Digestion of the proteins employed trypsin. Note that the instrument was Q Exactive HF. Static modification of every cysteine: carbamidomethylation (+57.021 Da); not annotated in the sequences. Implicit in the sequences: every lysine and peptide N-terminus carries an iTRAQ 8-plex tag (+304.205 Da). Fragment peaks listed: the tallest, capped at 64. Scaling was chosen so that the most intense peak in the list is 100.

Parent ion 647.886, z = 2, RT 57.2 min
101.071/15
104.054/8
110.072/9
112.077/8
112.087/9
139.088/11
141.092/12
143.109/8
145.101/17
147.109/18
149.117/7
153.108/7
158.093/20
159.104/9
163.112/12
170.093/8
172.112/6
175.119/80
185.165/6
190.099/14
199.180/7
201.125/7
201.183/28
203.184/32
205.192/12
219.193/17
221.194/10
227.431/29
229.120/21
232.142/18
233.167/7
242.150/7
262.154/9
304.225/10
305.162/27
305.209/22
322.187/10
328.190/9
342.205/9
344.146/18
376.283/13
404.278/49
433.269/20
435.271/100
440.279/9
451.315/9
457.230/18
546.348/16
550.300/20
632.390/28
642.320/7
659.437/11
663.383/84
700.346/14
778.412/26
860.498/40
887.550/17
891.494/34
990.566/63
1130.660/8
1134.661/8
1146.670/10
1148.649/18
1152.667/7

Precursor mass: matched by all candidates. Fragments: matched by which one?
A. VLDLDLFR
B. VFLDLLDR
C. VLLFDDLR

A

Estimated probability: 99%
Identified fragments:
112.09	imm R-17
158.09	y1-17
175.12	y1
201.13	internal-LD-28
229.12	internal-LD
305.16	y2-17
322.19	y2
342.21	internal-LDL
344.15	internal-DLD
376.28	a1
404.28	b1
435.27	y3
457.23	internal-LDLD
550.30	y4
632.39	b3
663.38	y5
778.41	y6
860.50	b5
891.49	y7